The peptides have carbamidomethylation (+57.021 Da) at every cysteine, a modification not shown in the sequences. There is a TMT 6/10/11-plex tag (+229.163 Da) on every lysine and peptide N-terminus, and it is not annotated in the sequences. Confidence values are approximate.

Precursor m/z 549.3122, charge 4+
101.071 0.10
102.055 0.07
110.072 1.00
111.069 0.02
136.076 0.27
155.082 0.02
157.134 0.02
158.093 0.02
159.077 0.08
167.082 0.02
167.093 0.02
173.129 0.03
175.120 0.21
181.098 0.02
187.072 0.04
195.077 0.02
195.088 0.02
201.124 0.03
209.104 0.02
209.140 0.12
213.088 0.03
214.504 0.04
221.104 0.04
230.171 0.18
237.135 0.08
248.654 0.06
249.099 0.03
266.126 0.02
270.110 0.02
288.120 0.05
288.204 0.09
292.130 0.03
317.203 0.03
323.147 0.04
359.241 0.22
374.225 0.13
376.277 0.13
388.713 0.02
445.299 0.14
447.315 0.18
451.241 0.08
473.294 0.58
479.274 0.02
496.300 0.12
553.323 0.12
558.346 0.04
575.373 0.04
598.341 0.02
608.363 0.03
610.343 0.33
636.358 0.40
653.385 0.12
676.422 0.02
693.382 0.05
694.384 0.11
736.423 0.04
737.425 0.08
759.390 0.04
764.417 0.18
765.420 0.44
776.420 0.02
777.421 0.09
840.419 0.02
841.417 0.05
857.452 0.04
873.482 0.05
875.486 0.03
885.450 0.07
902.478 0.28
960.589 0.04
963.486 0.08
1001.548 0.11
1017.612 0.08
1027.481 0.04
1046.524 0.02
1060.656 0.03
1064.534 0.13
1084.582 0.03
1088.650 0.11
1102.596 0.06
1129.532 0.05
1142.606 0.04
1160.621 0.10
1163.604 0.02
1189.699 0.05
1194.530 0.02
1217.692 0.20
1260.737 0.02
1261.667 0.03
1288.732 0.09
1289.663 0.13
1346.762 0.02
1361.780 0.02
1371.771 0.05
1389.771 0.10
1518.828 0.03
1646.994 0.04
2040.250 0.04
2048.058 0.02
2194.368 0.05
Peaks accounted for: 376.277 (y1 +K); 447.315 (y2 +A); 575.373 (y3 +Q); 676.422 (y4 +T); 960.589 (b6); 1017.612 (b7 +G); 1088.650 (b8 +A); 1217.692 (b9 +E); 1288.732 (b10 +A); 1389.771 (b11 +T); 1518.828 (b12 +E); 558.346 (y3-NH3); 636.358 (b10-NH3^2); 1371.771 (b11-H2O); 1060.656 (a8); 1189.699 (a9); 1260.737 (a10); 1361.780 (a11); 101.071 (Q immonium); 102.055 (E immonium); 230.171 (tag ion)
Sequence: ASASGKGAEATETQAK (confidence 0.99)
PTMs: only the fixed ones
Calculated mass: 2193.2210 Da
Mass error: -0.6 ppm
Matched intensity: 22%
Cleavages seen: 10 of 15
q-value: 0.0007
Neutral mass: 2193.220 Da
Stretches of unproven order: A1-K6

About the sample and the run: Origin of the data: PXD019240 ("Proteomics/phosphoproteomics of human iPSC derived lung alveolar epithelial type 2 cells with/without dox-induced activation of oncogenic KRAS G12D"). The sample comes from Homo sapiens. Conditions of this sample: strain: iPSC line with NKX2-1 GFP and SFTPC tdTomato reporters; material: iPSC-derived alveolar epithelial type 2 cells; genotype: doxycycline-inducible KRAS G12D in AAVS1; extract: whole proteome; tmt mix: doxycycline vs vehicle. Digestion of the proteins employed trypsin. Note that the instrument was Q Exactive HF-X. Multiply charged fragments may be listed at their singly charged m/z, since the data were charge-deconvoluted.